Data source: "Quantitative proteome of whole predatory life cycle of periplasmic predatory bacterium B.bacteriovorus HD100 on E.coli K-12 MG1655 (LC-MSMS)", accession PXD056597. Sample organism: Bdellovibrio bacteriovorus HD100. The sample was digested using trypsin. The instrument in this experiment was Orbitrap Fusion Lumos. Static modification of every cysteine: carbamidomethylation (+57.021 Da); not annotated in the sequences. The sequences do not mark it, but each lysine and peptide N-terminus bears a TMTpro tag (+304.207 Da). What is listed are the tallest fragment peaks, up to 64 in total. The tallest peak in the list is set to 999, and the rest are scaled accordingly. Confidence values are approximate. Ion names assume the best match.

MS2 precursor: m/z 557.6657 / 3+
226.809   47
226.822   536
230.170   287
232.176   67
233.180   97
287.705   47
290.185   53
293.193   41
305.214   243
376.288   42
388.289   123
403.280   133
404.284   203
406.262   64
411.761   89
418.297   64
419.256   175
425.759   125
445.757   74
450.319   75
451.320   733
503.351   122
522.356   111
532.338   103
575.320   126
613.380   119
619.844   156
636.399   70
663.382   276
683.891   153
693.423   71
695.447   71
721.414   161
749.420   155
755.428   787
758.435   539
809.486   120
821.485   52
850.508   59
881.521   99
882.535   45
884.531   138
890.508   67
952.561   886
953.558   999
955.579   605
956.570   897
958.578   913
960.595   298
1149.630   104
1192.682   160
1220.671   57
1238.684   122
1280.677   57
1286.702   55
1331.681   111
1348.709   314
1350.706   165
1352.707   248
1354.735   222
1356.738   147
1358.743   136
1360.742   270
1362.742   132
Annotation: y1 +K (451.32), y2 +A (522.36), y3 +N (636.40), y4 +G (693.42), y6 +GA (821.49), b1 +I (418.30), b2++ +R (287.71), b4 +FE (850.51), b4++ (425.76), b8 (1149.63), b8++ (575.32), b9 +A (1220.67), b5-NH3 (890.51), b5-NH3++ (445.76), a9 (1192.68), tag ion (305.21)
Call: IRFEGAGNAK [leaning]; or LRFEGAGNAK [doubtful]
These differ only by I and L, which have the same mass.
Observed mass: 1669.975 Da